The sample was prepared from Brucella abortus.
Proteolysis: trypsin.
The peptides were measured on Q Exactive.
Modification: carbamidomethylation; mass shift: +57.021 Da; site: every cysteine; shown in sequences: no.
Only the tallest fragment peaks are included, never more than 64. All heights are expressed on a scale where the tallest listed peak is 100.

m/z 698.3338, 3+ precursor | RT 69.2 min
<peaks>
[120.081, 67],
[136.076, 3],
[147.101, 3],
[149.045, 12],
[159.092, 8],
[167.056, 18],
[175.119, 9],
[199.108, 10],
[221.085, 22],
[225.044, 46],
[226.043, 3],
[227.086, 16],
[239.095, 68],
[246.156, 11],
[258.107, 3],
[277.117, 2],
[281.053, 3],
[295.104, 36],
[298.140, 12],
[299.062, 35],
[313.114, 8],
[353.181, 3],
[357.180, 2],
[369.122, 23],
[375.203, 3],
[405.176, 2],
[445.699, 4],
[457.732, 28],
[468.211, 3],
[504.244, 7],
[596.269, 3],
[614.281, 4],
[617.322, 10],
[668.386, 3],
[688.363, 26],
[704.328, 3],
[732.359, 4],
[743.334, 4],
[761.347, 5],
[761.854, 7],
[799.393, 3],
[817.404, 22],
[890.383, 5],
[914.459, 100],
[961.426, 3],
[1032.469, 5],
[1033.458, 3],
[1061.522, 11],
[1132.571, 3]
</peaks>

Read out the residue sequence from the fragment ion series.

Precursor m/z 698.3338, charge 3+, neutral mass 2091.980 Da.

The y ions, taken from the C-terminus, build up from water plus a proton (19.018):
y1 175.119: +156.101 = R
y2 246.156: +71.037 = A
y3 375.203: +129.047 = E
y4 504.244: +129.041 = E
y5 617.322: +113.078 = L/I
y6 688.363: +71.041 = A
y7 817.404: +129.041 = E
y8 914.459: +97.055 = P
y9 1061.522: +147.063 = F
y10 1132.571: +71.049 = A
Mass difference, last y ion to MH+: 960.42 = a stretch of undetermined residues

The b series goes from the N-terminus, and its starting value is a proton (1.007):
b2 258.107: +257.100 = possibly A + W, or C(+57.02) + P, or E + Q (order not shown)
b(n) 614.281: +356.174 = a stretch of undetermined residues
b(n) 761.347: +147.066 = F
b(n) 890.383: +129.036 = E
b(n) 961.426: +71.043 = A
b(n) 1032.469: +71.043 = A

From these steps alone: (257.100 Da)(356.174 Da)FEAAFPEALEEAR. Any L could be I.

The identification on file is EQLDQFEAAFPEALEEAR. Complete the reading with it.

EQ weighs 257.101, for the gap of 257.100.
LDQ weighs 356.170, for the gap of 356.174.
Calculated mass 2091.975 Da; observed 2091.980 Da.

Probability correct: 99%
Fragment matches:
914.459,y8
120.081,imm. F
457.732,y8^2
688.363,y6
817.404,y7
298.140,int(PEA)
1061.522,y9
246.156,y2
617.322,y5
175.119,y1
504.244,y4
1032.469,b9
761.347,b6
890.383,b7
743.334,b6-H2O
614.281,b5
375.203,y3
353.181,b3-H2O
258.107,b2
468.211,b4-H2O
596.269,b5-H2O
961.426,b8
1132.571,y10
799.393,y7-H2O
405.176,int(QFE)
357.180,int(QLD)
277.117,int(FE)